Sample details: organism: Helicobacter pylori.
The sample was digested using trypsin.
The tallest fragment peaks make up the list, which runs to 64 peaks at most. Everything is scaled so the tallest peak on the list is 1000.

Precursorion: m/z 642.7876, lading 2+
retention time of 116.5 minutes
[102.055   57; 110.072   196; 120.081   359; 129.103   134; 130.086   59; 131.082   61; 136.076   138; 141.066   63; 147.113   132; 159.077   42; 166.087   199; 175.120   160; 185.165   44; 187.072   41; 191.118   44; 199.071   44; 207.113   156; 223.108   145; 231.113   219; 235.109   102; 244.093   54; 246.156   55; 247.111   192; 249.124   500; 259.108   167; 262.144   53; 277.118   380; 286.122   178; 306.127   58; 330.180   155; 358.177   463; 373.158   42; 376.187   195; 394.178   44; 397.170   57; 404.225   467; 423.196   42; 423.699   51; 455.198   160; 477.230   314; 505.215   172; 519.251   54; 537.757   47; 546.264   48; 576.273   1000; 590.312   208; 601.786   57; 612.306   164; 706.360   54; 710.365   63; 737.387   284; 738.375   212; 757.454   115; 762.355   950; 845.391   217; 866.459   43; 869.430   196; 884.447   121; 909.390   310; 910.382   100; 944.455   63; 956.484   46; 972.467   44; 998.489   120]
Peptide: EFVM[+15.9949]WGDGTAR [0.99]
PTMs: oxidation on M4
Explained intensity: 59%
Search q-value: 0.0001
Taxon: Helicobacter pylori
Precursor neutral mass: 1283.561 Da
Interpreted peaks: y1 at 175.120; y2 at 246.156; y4 at 404.225; y5 at 519.251; y6 at 576.273; y7 at 762.355; y8 at 909.390; y8++ at 455.198; b2 at 277.118; b3 at 376.187; y3-NH3 at 330.180; y8-CH4SO at 845.391; y8-CH4SO++ at 423.196; y9-CH4SO at 944.455; b2-H2O at 259.108; b3-H2O at 358.177; b4-H2O at 505.215; a1 at 102.055; a2 at 249.124; int(GT-CO) at 131.082; int(GT-H2O) at 141.066; int(GT) at 159.077; int(VM[+15.9949]) at 247.111; int(FVM[+15.9949]) at 394.178; imm. F at 120.081